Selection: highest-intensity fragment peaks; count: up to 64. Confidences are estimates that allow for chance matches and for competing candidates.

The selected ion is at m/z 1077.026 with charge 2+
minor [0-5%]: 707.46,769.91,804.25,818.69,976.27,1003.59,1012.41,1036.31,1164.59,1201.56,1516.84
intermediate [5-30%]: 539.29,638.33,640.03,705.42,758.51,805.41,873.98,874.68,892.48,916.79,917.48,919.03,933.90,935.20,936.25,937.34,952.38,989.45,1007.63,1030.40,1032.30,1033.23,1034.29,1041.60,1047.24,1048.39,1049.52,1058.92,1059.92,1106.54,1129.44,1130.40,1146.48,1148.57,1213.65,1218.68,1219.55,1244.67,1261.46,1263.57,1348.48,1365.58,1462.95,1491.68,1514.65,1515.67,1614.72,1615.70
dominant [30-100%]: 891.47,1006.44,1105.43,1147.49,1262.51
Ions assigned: [(539.29, "y(4)"), (638.33, "y(5)"), (891.47, "y(8)"), (1006.44, "y(9)"), (1105.43, "y(10)"), (1218.68, "y(11)"), (1365.58, "y(12)"), (935.20, "b(8)"), (1048.39, "b(9)"), (1147.49, "b(10)"), (1262.51, "b(11)"), (1515.67, "b(14)"), (1614.72, "b(15)"), (989.45, "y(9)-NH3"), (1201.56, "y(11)-NH3"), (1348.48, "y(12)-NH3"), (917.48, "b(8)-H2O"), (1030.40, "b(9)-H2O"), (1129.44, "b(10)-H2O"), (1244.67, "b(11)-H2O"), (892.48, "y(8)+i"), (1007.63, "y(9)+i"), (1049.52, "b(9)+i"), (1106.54, "y(10)+i"), (1148.57, "b(10)+i"), (1219.55, "y(11)+i"), (1263.57, "b(11)+i"), (1516.84, "b(14)+i"), (1615.70, "b(15)+i")]
Peptide call: LDDLN[Ammonia-loss]SFFIVDPGVVYNDK
Estimated confidence: 35%
Neutral mass: 2152.037 Da

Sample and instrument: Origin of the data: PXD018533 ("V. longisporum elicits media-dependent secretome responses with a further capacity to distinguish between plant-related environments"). The biological source of the sample is Verticillium longisporum. Recorded for this sample: strain: Vl43; material: culture supernatant (exoproteome); medium: simulated xylem medium; time: 4 days in test medium after 4 days pre-culture. For digestion, trypsin was used. MS2 spectra: CID, acquired on LTQ Orbitrap Velos. Low-resolution MS/MS; allow 0.5 m/z on fragment masses.